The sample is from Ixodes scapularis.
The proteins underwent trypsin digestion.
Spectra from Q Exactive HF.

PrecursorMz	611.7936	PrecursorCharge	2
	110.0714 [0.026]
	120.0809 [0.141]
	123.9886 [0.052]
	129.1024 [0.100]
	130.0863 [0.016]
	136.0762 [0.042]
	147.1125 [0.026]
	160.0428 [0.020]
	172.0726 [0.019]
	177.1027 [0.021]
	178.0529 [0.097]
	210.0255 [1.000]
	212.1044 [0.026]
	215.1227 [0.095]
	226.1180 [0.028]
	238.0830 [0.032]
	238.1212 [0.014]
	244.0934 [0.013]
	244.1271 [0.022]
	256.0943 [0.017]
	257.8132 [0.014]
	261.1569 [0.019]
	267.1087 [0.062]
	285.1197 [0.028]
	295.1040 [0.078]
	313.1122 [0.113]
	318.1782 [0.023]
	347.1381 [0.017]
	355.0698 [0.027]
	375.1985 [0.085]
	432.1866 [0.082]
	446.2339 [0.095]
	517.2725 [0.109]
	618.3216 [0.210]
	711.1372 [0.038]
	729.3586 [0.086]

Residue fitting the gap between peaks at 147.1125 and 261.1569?
The gap amounts to 114.0444; the matching residue is asparagine (N) at residue mass 114.0429.

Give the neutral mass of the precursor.
Computed: 1221.573 Da. Method: (m/z − 1.00728) × 2.

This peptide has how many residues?
13 residues.

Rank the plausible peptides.
QGSGFQTAAGGNK [0.99]

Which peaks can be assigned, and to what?
618.3216 y7; 120.0809 imm. F; 313.1122 b4-NH3; 517.2725 y6; 129.1024 y1-H2O; 446.2339 y5; 729.3586 y8-NH3; 375.1985 y4; 147.1125 y1; 318.1782 y3; 244.1271 y2-NH3; 261.1569 y2; 256.0943 b3-NH3; 130.0863 y1-NH3

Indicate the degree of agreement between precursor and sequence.
theoretical_mz=611.7942; error=-1.0 ppm.

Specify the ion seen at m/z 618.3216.
The identity of the m/z 618.3216 peak is y7: the last 7 residues (TAAGGNK), charge 1+.

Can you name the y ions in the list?
y1, y2, y3, y4, y5, y6 and y7.